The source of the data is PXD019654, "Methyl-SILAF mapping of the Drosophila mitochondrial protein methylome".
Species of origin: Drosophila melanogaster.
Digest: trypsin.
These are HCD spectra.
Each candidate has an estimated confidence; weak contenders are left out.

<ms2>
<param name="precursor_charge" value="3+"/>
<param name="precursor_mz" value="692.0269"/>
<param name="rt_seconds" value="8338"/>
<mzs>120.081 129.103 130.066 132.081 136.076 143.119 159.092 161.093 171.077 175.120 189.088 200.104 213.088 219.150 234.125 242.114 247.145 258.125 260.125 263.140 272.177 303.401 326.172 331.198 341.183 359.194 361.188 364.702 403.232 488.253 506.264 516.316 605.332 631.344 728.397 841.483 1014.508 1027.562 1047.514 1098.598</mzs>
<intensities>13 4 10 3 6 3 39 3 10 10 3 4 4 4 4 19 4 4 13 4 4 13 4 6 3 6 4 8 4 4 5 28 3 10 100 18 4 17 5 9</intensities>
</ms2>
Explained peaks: 120.081 [immonium F], 159.092 [immonium W], 161.093 [a2], 171.077 [b2-H2O], 175.120 [y1], 189.088 [b2], 200.104 [int. AQ], 213.088 [int. PD], 219.150 [int. VF-CO], 242.114 [b3-H2O], 247.145 [int. VF], 258.125 [int. AW], 260.125 [b3], 326.172 [int. IPD], 331.198 [a4], 341.183 [b4-H2O], 359.194 [b4], 364.702 [y6^2+], 403.232 [y3], 488.253 [b5-H2O], 506.264 [b5], 516.316 [y4], 605.332 [b6], 631.344 [y5], 728.397 [y6], 841.483 [y7], 1027.562 [y8], 1047.514 [b11], 1098.598 [y9]
Ranking:
  STAVFVGDAQAWIPDLVER (secure, 99%)
PTMs: none; Monoisotopic mass: 2073.0531 Da; Bond coverage: 13 of 18; Specificity: one end was not made by the enzyme; Stretches of unproven order: S1-T2, G7-Q10, V17-E18